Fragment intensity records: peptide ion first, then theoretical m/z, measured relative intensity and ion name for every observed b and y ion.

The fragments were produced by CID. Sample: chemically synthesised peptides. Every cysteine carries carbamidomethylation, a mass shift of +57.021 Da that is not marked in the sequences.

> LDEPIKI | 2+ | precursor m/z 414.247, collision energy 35
132.102  18 y1+
229.118  78 b2+
235.670  1 y4++
260.197  29 y2+
300.192  8 y5++
348.700  31 b6++
357.705  21 y6++
358.161  80 b3+
373.281  8 y3+
455.214  4 b4+
470.334  92 y4+
568.298  24 b5+
599.376  100 y5+
696.393  37 b6+
714.403  28 y6+

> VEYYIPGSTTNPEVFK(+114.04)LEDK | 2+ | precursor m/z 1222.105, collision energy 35
392.182  4 b3+
504.266  3 y4+
555.245  9 b4+
668.329  12 b5+
746.404  4 y5+
888.444  38 y15++
893.473  10 y6+
909.435  1 b8+
944.986  14 y16++
992.541  4 y7+
1010.483  1 b9+
1026.518  2 y17++
1108.050  5 y18++
1149.052  1 b19++
1172.571  1 y19++
1332.679  6 y10+
1433.727  6 y11+
1534.775  6 y12+
1550.737  3 b14+
1621.807  3 y13+
1678.828  3 y14+
1775.881  100 y15+
1888.965  3 y16+
1939.944  2 b16+

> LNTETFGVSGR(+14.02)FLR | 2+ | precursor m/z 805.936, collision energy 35
228.134  1 b2+
288.203  10 y2+
329.182  6 b3+
435.271  28 y3+
453.269  15 y8++
458.225  15 b4+
526.804  39 y9++
559.272  7 b5+
577.327  100 y10++
605.388  8 y4+
641.849  23 y11++
662.410  37 y5+
692.373  42 y12++
706.341  10 b6+
718.880  41 b13++
749.442  39 y6+
763.362  19 b7+
848.510  4 y7+
862.430  3 b8+
905.532  12 y8+
949.463  3 b9+
1006.484  2 b10+
1052.600  8 y9+
1153.648  2 y10+
1176.601  8 b11+
1282.690  2 y11+
1323.669  7 b12+
1436.753  54 b13+

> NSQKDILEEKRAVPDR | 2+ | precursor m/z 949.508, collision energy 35
330.141  2 b3+
387.199  20 y3+
458.236  2 b4+
485.775  2 y8++
486.267  7 y4+
557.304  22 y5+
573.263  26 b5+
663.380  88 y11++
671.360  1 b11++
686.347  7 b6+
713.405  6 y6+
720.894  29 y12++
756.412  11 b13++
784.941  6 y13++
799.431  6 b7+
804.939  2 b14++
841.500  19 y7+
848.971  4 y14++
862.452  20 b15++
892.487  15 y15++
928.473  14 b8+
970.543  7 y8+
1057.516  12 b9+
1099.585  2 y9+
1185.611  5 b10+
1212.670  2 y10+
1325.754  24 y11+
1341.712  8 b11+
1412.749  5 b12+
1440.781  2 y12+
1511.818  27 b13+
1608.870  1 b14+
1723.897  100 b15+

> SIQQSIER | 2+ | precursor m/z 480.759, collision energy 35
175.119  6 y1+
201.123  19 b2+
304.162  18 y2+
329.182  13 b3+
380.701  100 y6++
417.246  10 y3+
437.243  2 y7++
457.241  9 b4+
504.278  22 y4+
544.273  4 b5+
632.336  36 y5+
657.357  2 b6+
760.395  58 y6+
786.399  4 b7+

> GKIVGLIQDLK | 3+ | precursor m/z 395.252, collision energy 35
147.113  7 y1+
186.124  17 b2+
284.694  45 b6++
299.208  8 b3+
308.687  87 y5++
341.237  1 b7++
375.224  7 y3+
443.274  15 y8++
455.298  2 b5+
499.816  62 y9++
519.321  15 b10++
563.863  2 y10++
568.382  41 b6+
616.366  100 y5+

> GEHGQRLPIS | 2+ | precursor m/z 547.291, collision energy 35
187.071  1 b2+
316.187  13 y3+
324.130  7 b3+
381.152  4 b4+
385.730  1 y7++
389.701  6 b7++
429.271  8 y4+
438.228  29 b8++
454.259  62 y8++
494.770  100 b9++
509.210  4 b5+
518.780  3 y9++
585.372  5 y5+
665.311  5 b6+
713.430  5 y6+
770.452  25 y7+
778.395  28 b7+
907.511  3 y8+
988.532  1 b9+